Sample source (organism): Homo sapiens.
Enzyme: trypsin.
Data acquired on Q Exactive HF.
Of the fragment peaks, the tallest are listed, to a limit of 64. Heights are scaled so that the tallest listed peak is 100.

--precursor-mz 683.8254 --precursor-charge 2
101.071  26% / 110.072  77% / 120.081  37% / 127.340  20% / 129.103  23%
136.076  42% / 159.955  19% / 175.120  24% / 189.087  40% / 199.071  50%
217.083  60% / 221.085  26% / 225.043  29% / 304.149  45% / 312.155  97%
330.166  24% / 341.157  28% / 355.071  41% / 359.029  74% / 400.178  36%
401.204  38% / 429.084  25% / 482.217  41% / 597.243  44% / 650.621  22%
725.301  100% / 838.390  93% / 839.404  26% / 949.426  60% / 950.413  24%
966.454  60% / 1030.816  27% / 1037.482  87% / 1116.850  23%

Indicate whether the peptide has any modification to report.
Yes, it has carbamidomethylation on C9.

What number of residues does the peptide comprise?
Number of residues: 11.

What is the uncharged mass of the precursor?
The expression (m/z − 1.00728) × 2 evaluates to 1365.636 Da.

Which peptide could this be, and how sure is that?
DTLAQLQDC[Carbamidomethyl]FR (0.99)

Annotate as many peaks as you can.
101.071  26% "imm Q" / 110.072  77% "?" / 120.081  37% "imm F" / 127.340  20% "?" / 129.103  23% "?"
136.076  42% "?" / 159.955  19% "?" / 175.120  24% "y1" / 189.087  40% "a2" / 199.071  50% "b2-H2O"
217.083  60% "b2" / 221.085  26% "?" / 225.043  29% "?" / 304.149  45% "?" / 312.155  97% "b3-H2O"
330.166  24% "b3" / 341.157  28% "?" / 355.071  41% "?" / 359.029  74% "?" / 400.178  36% "?"
401.204  38% "b4" / 429.084  25% "?" / 482.217  41% "y3" / 597.243  44% "y4" / 650.621  22% "?"
725.301  100% "y5" / 838.390  93% "y6" / 839.404  26% "?" / 949.426  60% "y7-NH3" / 950.413  24% "?"
966.454  60% "y7" / 1030.816  27% "?" / 1037.482  87% "y8" / 1116.850  23% "?"

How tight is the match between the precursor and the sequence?
Error in ppm: +1.1 (calculated m/z 683.8246).

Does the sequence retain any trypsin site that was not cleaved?
None.